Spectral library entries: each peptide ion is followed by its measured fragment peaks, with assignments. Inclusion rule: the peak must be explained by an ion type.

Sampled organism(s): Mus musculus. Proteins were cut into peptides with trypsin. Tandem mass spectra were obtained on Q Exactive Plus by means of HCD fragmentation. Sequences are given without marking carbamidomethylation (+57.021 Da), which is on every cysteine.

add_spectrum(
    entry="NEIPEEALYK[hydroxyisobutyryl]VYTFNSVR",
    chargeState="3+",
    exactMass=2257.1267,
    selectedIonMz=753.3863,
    Mz=np.array([102.055,120.081,136.076,158.093,175.120,199.108,201.087,216.098,226.083,227.104,244.094,265.118,274.188,330.132,340.150,356.145,357.181,361.221,378.203,427.184,458.234,475.263,491.290,540.271,605.302,622.331,703.329,723.382,783.355,868.430,879.424,886.445,896.440,967.495,968.490,985.512,1199.653,1362.707,1475.798,1476.789,1546.821]),
    ab=np.array([50,60,385,33,178,109,33,448,182,215,809,51,42,39,33,339,251,67,59,378,62,140,43,202,59,257,106,389,99,63,44,1000,54,30,43,633,241,227,76,78,32]),
    annotation=["immonium E","immonium F","immonium Y","y1-NH3","y1","int. PE-CO","int. EA","a2","b2-H2O","int. PE","b2","int. YT","y2","int. EEA","b3-NH3","int. PEE","b3","y3","int. YK[hydroxyisobutyryl]","int. PEEA","y4-NH3","y4","int. LYK[hydroxyisobutyryl]","int. PEEAL","y5-NH3","y5","int. PEEALY","y6","b7","y7-H2O","b8-NH3","y7","b8","y8-H2O","y8-NH3","y8","y9","y10","y11","y11 13C","y12"]
)
Probability correct: 0.90